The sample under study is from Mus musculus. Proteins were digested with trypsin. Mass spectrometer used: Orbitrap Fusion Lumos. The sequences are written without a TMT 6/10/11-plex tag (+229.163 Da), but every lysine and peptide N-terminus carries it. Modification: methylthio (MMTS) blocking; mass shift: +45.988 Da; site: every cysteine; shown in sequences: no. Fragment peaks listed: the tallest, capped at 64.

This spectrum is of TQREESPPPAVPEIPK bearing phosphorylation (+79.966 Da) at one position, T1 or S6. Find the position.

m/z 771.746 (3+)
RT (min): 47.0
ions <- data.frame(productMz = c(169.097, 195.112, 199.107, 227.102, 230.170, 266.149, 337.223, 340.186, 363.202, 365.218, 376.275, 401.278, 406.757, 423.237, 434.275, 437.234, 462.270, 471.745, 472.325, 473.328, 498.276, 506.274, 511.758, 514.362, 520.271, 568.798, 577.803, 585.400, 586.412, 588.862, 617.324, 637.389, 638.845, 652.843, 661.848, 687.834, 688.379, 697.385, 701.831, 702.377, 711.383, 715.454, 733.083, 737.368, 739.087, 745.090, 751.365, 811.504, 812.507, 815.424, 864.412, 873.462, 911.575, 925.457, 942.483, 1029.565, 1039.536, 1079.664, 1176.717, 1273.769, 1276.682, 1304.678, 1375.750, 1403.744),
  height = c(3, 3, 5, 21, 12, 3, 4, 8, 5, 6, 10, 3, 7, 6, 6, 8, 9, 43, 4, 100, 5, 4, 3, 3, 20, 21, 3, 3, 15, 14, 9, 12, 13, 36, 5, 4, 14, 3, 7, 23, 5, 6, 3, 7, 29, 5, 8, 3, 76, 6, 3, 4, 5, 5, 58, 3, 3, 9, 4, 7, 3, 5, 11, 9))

Ion(s) b5^2 at 437.234 and b5 at 873.462: match for S6, no match for T1. Answer: S6 (TQREES[Phospho]PPPAVPEIPK).

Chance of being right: 99%
Annotated peaks:
- internal PA, 169.10
- internal PP, 195.11
- internal PE-CO, 199.11
- internal PE, 227.10
- tag ion, 230.17
- internal PPA, 266.15
- internal PEI, 340.19
- internal PPPA, 363.20
- internal PPAV, 365.22
- y1, 376.28
- y5^2, 406.76
- b5^2, 437.23
- internal PPPAV, 462.27
- b6-H3PO4^2, 471.75
- y2, 473.33
- b7-H3PO4^2, 520.27
- b8-H3PO4^2, 568.80
- y3, 586.41
- y9^2, 588.86
- b9-H3PO4^2, 617.32
- y10^2, 637.39
- b10-H3PO4^2, 652.84
- b10^2, 701.83
- b11-H3PO4^2, 702.38
- y4, 715.45
- p-H3PO4^3, 739.09
- b11^2, 751.37
- y5, 812.51
- b13-H3PO4^2, 815.42
- b13^2, 864.41
- b5, 873.46
- y6, 911.58
- b6-H3PO4, 942.48
- b7-H3PO4, 1039.54
- y8, 1079.66
- y9, 1176.72
- y10, 1273.77
- b10-H3PO4, 1304.68
- b11-H3PO4, 1403.74